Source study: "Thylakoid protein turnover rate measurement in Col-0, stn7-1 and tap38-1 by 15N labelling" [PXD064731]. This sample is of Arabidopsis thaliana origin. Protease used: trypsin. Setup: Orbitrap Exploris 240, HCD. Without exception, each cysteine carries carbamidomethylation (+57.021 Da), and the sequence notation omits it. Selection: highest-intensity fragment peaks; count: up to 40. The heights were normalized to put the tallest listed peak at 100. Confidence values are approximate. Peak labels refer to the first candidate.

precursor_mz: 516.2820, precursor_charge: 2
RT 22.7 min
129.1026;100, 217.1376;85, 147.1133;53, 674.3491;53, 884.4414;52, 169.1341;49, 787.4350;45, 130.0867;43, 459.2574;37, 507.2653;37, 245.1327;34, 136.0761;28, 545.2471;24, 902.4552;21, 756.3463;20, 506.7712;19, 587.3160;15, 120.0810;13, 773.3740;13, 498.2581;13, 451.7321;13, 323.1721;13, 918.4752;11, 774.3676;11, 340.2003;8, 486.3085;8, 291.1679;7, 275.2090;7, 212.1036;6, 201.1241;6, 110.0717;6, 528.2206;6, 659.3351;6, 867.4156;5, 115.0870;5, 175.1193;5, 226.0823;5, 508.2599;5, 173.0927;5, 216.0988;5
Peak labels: 129.10 y1-H2O | 130.09 y1-NH3 | 147.11 y1 | 201.12 IS internal | 216.10 SGA internal | 217.14 a2 | 245.13 b2 | 291.17 y3 | 459.26 y5 | 587.32 y7 | 674.35 y8 | 787.44 y9 | 918.48 y10
Peptide candidates:
1. IMISGAPASGK (confident, 99%)
Monoisotopic mass: 1030.5481 Da
Share of listed intensity explained: 55%
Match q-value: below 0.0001
Order not fixed by the main ion series: G5-A6, P7-A8, S9-G10